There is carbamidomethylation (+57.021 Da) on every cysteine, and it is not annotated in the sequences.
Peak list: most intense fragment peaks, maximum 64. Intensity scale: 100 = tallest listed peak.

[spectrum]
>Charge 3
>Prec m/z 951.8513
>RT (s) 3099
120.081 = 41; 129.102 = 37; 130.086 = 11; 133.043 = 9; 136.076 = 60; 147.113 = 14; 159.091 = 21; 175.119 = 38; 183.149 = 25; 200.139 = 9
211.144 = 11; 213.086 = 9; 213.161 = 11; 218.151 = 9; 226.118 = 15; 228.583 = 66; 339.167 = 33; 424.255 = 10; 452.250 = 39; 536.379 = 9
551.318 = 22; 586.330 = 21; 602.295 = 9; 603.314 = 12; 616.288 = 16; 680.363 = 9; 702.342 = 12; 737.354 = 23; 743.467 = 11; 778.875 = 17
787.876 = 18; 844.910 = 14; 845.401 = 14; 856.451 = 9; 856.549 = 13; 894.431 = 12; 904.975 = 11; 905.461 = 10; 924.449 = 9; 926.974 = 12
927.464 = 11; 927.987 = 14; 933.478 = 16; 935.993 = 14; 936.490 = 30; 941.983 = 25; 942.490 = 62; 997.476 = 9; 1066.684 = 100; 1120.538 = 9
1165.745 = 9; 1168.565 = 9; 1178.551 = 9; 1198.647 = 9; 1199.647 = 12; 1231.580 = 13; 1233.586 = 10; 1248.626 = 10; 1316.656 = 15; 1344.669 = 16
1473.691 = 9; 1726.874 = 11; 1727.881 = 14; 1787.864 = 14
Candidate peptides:
#1 KAVMDHISDSFLETNVPLLVLIEAAK (fairly high)
PTMs: none
Elemental formula: C129H213N31O39S
Monoisotopic mass: 2852.5358 Da
Share of listed intensity explained: 37%
Source protein: Catenin alpha-2 (CTNNA2, P26232)
Position in protein: 382-407
Species: Homo sapiens
Stretches of unproven order: K1-A2, V3-D9, S10-F11, P17-L18, V20-A24
Peak identities:
ion	m/z
y10	1066.68
Imm-F	120.08
y1-H2O	129.10
b13^2	737.35
b14^2	787.88
b14-H2O^2	778.88
b12	1344.67
b11^2	616.29
a12	1316.66
b15^2	844.91
b16	1787.86
y1	147.11
y8	856.55
b11	1231.58
b16^2	894.43
y1-NH3	130.09
y7	743.47
NVPL internal	424.26
y2	218.15
b13	1473.69
b2	200.14
b9	997.48
y11	1165.75
PLLVL internal	536.38

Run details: Taxon: Homo sapiens. Recorded for this sample: material: stress granule immunoprecipitate; genotype: FUS wild type; treatment: anti-GFP pull-down (GFP-G3BP1); stress: sodium arsenite 0.5 mM. Protein cleavage by trypsin. Setup: Orbitrap Exploris 480, HCD.